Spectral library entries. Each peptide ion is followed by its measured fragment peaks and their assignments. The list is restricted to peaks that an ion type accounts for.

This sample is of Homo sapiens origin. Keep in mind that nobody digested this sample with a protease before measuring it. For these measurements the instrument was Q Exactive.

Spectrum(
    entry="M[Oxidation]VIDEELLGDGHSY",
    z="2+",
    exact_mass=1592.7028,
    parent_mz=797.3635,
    MZ=[136.076, 219.116, 247.111, 360.196, 406.176, 475.224, 635.247, 748.318, 861.405, 990.448, 1234.525, 1347.604],
    RelativeIntensity=[28.2, 75.3, 54.3, 45.9, 14.6, 13.8, 63.5, 28.4, 21.4, 26.4, 68.1, 100.0],
    annotation=["imm. Y", "a2", "b2", "b3", "y3", "b4", "y6", "y7", "y8", "y9", "y11", "y12"]
)
P(correct): 99%

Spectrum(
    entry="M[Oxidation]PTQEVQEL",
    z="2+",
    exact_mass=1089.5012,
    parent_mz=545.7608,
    MZ=[132.102, 181.097, 228.134, 240.098, 243.134, 245.095, 258.108, 261.144, 327.167, 346.142, 357.177, 359.157, 371.192, 410.201, 456.207, 474.201, 539.247, 555.277, 575.252, 585.230, 586.219, 603.244, 638.312, 674.318, 684.301, 702.312, 766.370, 812.364, 813.348, 830.370, 895.412, 959.410],
    RelativeIntensity=[35.1, 3.8, 4.7, 4.7, 75.6, 10.0, 17.1, 5.5, 4.0, 5.6, 5.0, 7.5, 12.0, 4.0, 16.6, 13.7, 11.0, 11.3, 4.5, 8.1, 5.0, 100.0, 22.6, 16.9, 17.1, 81.7, 19.3, 6.2, 5.0, 33.5, 6.6, 13.8],
    annotation=["y1", "b2-CH4SO", "int. VQ", "int. QE-H2O", "y2-H2O", "b2", "int. QE", "y2", "int. PTQ", "b3", "int. QEV", "int. TQE", "y3-H2O", "b4-CH4SO", "int. PTQE", "b4", "b5-CH4SO", "int. PTQEV", "a5", "b5-H2O", "b5-NH3", "b5", "b6-CH4SO", "a6", "b6-H2O", "b6", "b7-CH4SO", "b7-H2O", "b7-NH3", "b7", "b8-CH4SO", "b8"]
)
P(correct): 99%

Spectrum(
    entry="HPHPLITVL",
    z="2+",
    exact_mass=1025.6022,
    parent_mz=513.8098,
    MZ=[132.102, 231.171, 235.119, 348.203, 354.167, 372.178, 461.285, 554.321, 582.315, 695.400, 778.437, 796.444, 895.507],
    RelativeIntensity=[16.6, 6.6, 16.9, 12.5, 21.6, 6.7, 4.7, 22.0, 25.9, 8.2, 100.0, 30.0, 7.5],
    annotation=["y1", "y2", "b2", "b6++", "b3-H2O", "b3", "int. HPLI", "a5", "b5", "b6", "b7-H2O", "b7", "b8"]
)
P(correct): 99%

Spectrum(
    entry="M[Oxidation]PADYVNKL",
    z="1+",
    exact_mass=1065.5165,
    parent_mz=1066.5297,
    MZ=[245.095, 374.242, 431.161, 473.307, 530.226, 566.229, 594.220, 629.290, 636.372, 665.296, 693.293, 751.392, 790.308, 807.333, 871.427, 935.433, 1002.523, 1048.509],
    RelativeIntensity=[1.9, 5.0, 3.8, 4.7, 2.5, 2.5, 11.1, 10.8, 9.7, 4.2, 19.0, 6.3, 3.3, 7.1, 10.7, 10.3, 100.0, 22.7],
    annotation=["b2", "y3", "b4", "y4", "b5-CH4SO", "a5", "b5", "b6-CH4SO", "y5", "a6", "b6", "y6", "b7-NH3", "b7", "b8-CH4SO", "b8", "p-CH4SO", "p-H2O"]
)
P(correct): 99%